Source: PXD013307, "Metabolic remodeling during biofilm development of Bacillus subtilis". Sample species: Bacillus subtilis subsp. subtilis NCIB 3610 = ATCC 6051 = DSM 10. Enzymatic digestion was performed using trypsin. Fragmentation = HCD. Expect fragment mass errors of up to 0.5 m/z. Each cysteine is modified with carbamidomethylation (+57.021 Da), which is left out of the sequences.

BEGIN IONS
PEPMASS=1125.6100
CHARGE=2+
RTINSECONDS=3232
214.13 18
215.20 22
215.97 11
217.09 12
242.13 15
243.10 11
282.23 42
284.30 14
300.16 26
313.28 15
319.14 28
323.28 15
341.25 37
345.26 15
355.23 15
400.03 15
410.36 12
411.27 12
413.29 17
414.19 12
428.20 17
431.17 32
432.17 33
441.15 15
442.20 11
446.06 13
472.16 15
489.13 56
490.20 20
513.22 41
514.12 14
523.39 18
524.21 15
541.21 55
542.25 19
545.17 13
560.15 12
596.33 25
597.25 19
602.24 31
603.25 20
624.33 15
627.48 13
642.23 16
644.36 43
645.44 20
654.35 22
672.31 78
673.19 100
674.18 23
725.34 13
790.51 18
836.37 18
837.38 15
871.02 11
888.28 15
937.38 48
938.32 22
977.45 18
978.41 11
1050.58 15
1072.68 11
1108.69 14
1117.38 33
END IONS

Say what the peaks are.
y3+ +GDK 319.14
y4+ +L 432.17
y5+ +G 489.13
y6+ +L 602.24
y7+ +A 673.19
y8+ +Y 836.37
y9+ +T 937.38
y10+ +I 1050.58
b2+ +KI 242.13
b3+ +V 341.25
b4+ +S 428.20
b5+ +L 541.21
b6+ +M 672.31
y5-NH3+ 472.16
b6-H2O+ 654.35
a2+ 214.13
a6+ 644.36
precursor-NH3++ 1117.38
y5+ M+1 490.20
b5+ M+1 542.25
y7+ M+1 674.18
y9+ M+1 938.32

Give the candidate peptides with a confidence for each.
1) KIVSLMPSNTEITYALGLGDK (confidence 99%)